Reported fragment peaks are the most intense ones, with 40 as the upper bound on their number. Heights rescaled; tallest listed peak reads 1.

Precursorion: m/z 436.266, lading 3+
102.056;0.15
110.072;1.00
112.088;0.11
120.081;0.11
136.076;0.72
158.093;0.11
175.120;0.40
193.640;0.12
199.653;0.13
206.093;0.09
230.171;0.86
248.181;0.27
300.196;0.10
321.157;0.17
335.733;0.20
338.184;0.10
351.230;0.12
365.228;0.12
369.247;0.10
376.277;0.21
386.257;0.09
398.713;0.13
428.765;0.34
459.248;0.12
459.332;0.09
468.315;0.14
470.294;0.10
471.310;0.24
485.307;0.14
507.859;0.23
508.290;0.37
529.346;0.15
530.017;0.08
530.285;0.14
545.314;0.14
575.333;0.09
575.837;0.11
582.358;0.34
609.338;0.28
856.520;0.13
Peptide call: (+229.16)-RVNVTGIYR, probability 99%
Molecular formula: C55[13C]4H100N17[15N]O15; Theoretical neutral mass: 1305.7720 Da; Intensity explained: 51%; Backbone bonds with an ion: 7 of 8; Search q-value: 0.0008; From protein: DNA replication licensing factor MCM4 (MCM4, P33991); Residues: 387-395; Protein's organism: Homo sapiens; Neutral mass: 1305.776 Da; Cleavage: one end was not made by the enzyme; Stretches of unproven order: V2-N3
Explained peaks:
102.056;0.15 (n/a)
110.072;1.00 (n/a)
112.088;0.11 (imm(R-17))
120.081;0.11 (n/a)
136.076;0.72 (imm(Y))
158.093;0.11 (y1-17)
175.120;0.40 (y1)
193.640;0.12 (b1^2)
199.653;0.13 (n/a)
206.093;0.09 (n/a)
230.171;0.86 (tag ion)
248.181;0.27 (n/a)
300.196;0.10 (b3^2)
321.157;0.17 (y2-17)
335.733;0.20 (n/a)
338.184;0.10 (y2)
351.230;0.12 (n/a)
365.228;0.12 (n/a)
369.247;0.10 (n/a)
376.277;0.21 (n/a)
386.257;0.09 (n/a)
398.713;0.13 (n/a)
428.765;0.34 (b6^2)
459.248;0.12 (n/a)
459.332;0.09 (n/a)
468.315;0.14 (b2-17)
470.294;0.10 (n/a)
471.310;0.24 (n/a)
485.307;0.14 (b7^2)
507.859;0.23 (n/a)
508.290;0.37 (y4)
529.346;0.15 (n/a)
530.017;0.08 (n/a)
530.285;0.14 (n/a)
545.314;0.14 (n/a)
575.333;0.09 (n/a)
575.837;0.11 (n/a)
582.358;0.34 (b3-17)
609.338;0.28 (y5)
856.520;0.13 (b6)

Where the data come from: The material is from Homo sapiens. Sample conditions: strain: SK-MEL-28; material: cultured cells; extract: MHC class I immunoprecipitated peptides. Peptides were generated by digestion with trypsin. For these measurements the instrument was Q Exactive HF and fragmentation was done by HCD.